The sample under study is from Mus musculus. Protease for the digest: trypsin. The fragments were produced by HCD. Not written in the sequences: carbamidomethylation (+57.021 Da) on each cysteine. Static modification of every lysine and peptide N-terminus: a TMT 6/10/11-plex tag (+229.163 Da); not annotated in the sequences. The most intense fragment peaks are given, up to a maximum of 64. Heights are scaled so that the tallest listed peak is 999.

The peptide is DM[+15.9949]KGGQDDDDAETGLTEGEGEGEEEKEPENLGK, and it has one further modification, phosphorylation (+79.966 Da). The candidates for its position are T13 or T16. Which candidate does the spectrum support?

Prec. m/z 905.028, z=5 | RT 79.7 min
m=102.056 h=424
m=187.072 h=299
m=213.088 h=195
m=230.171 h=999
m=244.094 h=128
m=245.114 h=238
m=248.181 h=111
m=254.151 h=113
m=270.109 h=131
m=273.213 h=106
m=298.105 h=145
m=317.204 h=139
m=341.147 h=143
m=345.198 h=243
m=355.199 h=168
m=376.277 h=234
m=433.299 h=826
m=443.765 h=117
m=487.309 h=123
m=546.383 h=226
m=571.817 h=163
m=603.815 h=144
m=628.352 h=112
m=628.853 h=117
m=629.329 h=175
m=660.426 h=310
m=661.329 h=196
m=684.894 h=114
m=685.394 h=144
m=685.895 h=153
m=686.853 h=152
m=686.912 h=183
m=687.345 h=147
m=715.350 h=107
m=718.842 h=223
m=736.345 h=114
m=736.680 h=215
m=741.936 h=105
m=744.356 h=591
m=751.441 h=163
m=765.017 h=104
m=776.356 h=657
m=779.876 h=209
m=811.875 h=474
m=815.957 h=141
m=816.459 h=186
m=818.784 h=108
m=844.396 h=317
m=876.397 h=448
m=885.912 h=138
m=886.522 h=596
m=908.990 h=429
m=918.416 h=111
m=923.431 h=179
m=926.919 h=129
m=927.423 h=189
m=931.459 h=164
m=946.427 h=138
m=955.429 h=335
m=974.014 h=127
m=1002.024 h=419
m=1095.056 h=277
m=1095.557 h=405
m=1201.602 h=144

The ion evidence from b13++ at 926.919 and b14++ at 955.429 matches a modified T16 and not a modification on T13. Result: site T16, DM[+15.9949]KGGQDDDDAETGLT[+79.9663]EGEGEGEEEKEPENLGK.

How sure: 90%
Could also be: DM[+15.9949]KGGQDDDDAET[+79.9663]GLTEGEGEGEEEKEPENLGK - 10%
Peak assignments (first sequence): 376.277 = y1, 433.299 = y2, 546.383 = y3, 660.426 = y4, 886.522 = y6, 443.765 = y6++, 686.912 = y8++, 751.441 = y9++, 815.957 = y10++, 908.990 = y12++, 1002.024 = y14++, 1095.056 = y16++, 345.198 = b1, 603.815 = b7++, 661.329 = b8++, 718.842 = b9++, 776.356 = b10++, 811.875 = b11++, 876.397 = b12++, 926.919 = b13++, 955.429 = b14++, 946.427 = b14-H2O++, 317.204 = a1, 187.072 = DA internal, 244.094 = QD internal, 341.147 = PEN internal, 487.309 = EK internal, 102.056 = Imm-E, 230.171 = intact tag, 816.459 = y10++ 13C, 927.423 = b13++ 13C, 1095.557 = y16++ 13C